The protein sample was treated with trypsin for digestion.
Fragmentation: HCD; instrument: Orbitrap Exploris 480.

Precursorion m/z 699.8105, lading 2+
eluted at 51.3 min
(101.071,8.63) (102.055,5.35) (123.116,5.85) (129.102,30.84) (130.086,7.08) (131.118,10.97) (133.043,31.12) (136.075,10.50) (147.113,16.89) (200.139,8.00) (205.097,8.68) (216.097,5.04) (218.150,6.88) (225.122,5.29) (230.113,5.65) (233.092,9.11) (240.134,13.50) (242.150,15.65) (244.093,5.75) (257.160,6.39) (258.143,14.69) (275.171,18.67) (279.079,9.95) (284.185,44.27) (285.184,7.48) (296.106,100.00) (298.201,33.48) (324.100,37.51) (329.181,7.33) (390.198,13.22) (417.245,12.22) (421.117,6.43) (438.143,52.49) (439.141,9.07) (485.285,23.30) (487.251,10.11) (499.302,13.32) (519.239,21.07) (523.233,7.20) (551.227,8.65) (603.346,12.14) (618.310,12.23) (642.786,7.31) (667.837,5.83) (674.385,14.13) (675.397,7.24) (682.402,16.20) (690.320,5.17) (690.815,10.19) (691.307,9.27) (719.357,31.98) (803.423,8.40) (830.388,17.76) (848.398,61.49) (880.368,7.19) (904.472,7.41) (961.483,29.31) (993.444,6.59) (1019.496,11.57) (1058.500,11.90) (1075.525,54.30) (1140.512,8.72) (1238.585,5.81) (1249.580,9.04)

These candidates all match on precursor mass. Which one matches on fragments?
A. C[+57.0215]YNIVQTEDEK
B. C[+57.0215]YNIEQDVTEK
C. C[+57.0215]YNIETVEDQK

Answer: C

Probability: 0.99
Annotated peaks:
imm. Q	101.071
imm. E	102.055
y1-H2O	129.102
y1-NH3	130.086
a1	133.043
imm. Y	136.075
y1	147.113
internal-DQ-CO	216.097
internal-DQ	244.093
y2-H2O	257.160
y2-NH3	258.143
y2	275.171
a2	296.106
b2	324.100
y3	390.198
b3-NH3	421.117
b3	438.143
y4	519.239
a4	523.233
b4	551.227
y5	618.310
y6	719.357
y7-H2O	830.388
y7	848.398
y8	961.483
y9-NH3	1058.500
y9	1075.525
y10	1238.585
Probably mixed in: IQSMTNTATQDTEASVAQAK, 3+, precursor 699.00. Ions: y2 218.150, b2 242.150, b3 329.181, y4 417.245, y6 603.346, y7 674.385, y8 803.423, y9 904.472, y10 1019.496